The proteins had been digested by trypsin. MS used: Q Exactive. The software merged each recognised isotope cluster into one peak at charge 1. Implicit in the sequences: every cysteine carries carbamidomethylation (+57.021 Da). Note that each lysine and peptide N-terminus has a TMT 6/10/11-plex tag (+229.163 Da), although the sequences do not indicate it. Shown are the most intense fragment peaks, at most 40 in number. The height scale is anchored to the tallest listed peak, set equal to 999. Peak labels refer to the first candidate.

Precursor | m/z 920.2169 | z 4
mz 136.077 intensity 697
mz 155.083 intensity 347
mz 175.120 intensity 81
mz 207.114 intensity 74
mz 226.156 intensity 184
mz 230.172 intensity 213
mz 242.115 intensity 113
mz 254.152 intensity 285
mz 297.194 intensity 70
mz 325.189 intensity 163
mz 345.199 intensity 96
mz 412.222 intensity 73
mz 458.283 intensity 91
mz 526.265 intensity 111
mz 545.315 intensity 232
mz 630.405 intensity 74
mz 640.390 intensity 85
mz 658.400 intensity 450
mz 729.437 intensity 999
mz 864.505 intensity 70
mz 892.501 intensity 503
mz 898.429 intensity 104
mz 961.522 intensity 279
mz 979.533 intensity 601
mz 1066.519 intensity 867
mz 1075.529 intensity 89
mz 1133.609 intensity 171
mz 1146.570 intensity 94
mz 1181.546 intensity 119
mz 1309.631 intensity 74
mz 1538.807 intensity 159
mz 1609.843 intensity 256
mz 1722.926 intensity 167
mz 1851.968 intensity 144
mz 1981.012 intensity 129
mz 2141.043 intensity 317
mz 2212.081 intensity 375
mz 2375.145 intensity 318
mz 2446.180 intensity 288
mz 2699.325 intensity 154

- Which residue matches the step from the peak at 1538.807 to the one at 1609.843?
  Measured gap 71.036 versus residue mass 71.037: a match to alanine (A).

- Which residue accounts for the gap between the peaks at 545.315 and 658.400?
  Delta = 113.085; match: leucine or isoleucine (L/I) (residue mass 113.084).

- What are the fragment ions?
  175.120 y1, 526.265 y4, 898.429 y8, 1066.519 y10, 1181.546 y11, 1538.807 y12, 1609.843 y13, 1722.926 y14, 1851.968 y15, 1981.012 y16, 2141.043 y17, 2212.081 y18, 2375.145 y19, 2446.180 y20, 2699.325 y23, 345.199 b1, 458.283 b2, 545.315 b3, 658.400 b4, 729.437 b5, 892.501 b6, 979.533 b7, 1133.609 b9, 640.390 b4-H2O, 961.522 b7-H2O, 630.405 a4, 864.505 a6, 155.083 internal PG, 242.115 internal SPG, 254.152 internal PGV, 325.189 internal PGVA, 412.222 internal PATAA, 136.077 Imm-Y, 230.172 whole tag

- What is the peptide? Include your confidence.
  DLSLAYSPGVAYACEEIAKDPATAAEYTSR 99%